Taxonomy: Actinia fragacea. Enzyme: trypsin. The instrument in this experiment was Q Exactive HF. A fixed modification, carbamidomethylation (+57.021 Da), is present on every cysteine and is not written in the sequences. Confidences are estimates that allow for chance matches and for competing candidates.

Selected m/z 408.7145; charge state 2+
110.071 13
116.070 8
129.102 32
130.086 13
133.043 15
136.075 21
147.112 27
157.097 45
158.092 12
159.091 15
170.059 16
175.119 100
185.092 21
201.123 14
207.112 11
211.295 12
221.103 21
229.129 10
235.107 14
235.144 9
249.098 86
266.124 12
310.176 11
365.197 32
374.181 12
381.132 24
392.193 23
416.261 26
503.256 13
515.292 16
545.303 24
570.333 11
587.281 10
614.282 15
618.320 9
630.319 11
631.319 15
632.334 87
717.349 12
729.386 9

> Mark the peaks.
175.119: y1; 416.261: y3; 545.303: y4; 632.334: y5; 729.386: y6; 365.197: y6^2+; 185.092: b2; 158.092: y1-NH3; 157.097: a2

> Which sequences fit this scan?
SPSELQR
Confidence: 99%

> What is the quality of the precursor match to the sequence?
Against the calculated m/z of 408.7141, the error is +0.9 ppm.

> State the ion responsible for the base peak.
The ion observed at m/z 175.119 is y1. It represents the last residue (R), charge 1+.

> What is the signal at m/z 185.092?
The peak at m/z 185.092 comes from b2, that is, the first 2 residues (SP), charge 1+.